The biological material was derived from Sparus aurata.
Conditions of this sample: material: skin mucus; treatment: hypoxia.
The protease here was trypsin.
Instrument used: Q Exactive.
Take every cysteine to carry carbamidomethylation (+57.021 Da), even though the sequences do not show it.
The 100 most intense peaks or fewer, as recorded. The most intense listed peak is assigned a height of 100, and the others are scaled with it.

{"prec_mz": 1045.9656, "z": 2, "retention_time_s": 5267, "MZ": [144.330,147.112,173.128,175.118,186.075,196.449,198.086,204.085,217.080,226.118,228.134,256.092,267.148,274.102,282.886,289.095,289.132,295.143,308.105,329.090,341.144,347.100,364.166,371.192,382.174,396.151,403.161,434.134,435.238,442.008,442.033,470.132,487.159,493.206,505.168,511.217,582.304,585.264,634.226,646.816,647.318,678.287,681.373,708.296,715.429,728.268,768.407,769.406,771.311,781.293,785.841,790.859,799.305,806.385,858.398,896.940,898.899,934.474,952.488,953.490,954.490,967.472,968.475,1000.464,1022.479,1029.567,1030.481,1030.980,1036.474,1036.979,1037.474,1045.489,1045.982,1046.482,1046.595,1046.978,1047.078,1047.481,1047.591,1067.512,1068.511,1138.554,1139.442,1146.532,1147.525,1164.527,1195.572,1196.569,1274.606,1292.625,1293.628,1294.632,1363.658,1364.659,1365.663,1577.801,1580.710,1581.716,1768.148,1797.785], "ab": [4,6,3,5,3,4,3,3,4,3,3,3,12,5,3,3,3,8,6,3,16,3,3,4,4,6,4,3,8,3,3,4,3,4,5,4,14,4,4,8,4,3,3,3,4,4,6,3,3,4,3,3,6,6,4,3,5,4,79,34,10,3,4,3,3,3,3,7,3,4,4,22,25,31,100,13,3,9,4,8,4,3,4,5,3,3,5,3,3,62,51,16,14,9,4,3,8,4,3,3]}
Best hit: FFSEGCAPGADPSSVFCKK
Probability: 99%
Also possible: n/a
Mods: only the fixed ones; Monoisotopic mass: 2089.9237 Da; Precursor neutral mass: 2089.917 Da; Order not fixed by the main ion series: G5-C6, P12-S13, C17-K18
Explained peaks: 147.112 (y1); 217.080 (int SE); 226.118 (int APG); 256.092 (int SEG-H2O); 267.148 (a2); 274.102 (int SEG); 289.095 (int GCA); 289.132 (int CK); 295.143 (b2); 308.105 (int FC); 329.090 (int EGC-H2O); 341.144 (int PGAD); 347.100 (int EGC); 364.166 (b3-H2O); 371.192 (int PSSV); 382.174 (b3); 434.134 (int SEGC); 435.238 (y3); 493.206 (b4-H2O); 511.217 (b4); 582.304 (y4); 646.816 (y12^2+); 647.318 (y12^2+ iso1); 678.287 (int PSSVFC); 681.373 (y5); 728.268 (b6); 768.407 (y6); 769.406 (y6 iso1); 771.311 (a7); 781.293 (b7-H2O); 790.859 (y15^2+); 799.305 (b7); 898.899 (y17^2+); 934.474 (y8-H2O); 952.488 (y8); 953.490 (y8 iso1); 954.490 (y8 iso2); 1067.512 (y9); 1068.511 (y9 iso1); 1138.554 (y10); 1139.442 (b11); 1195.572 (y11); 1196.569 (y11 iso1); 1274.606 (y12-H2O); 1292.625 (y12); 1293.628 (y12 iso1); 1294.632 (y12 iso2); 1363.658 (y13); 1364.659 (y13 iso1); 1365.663 (y13 iso2); 1580.710 (y15); 1581.716 (y15 iso1)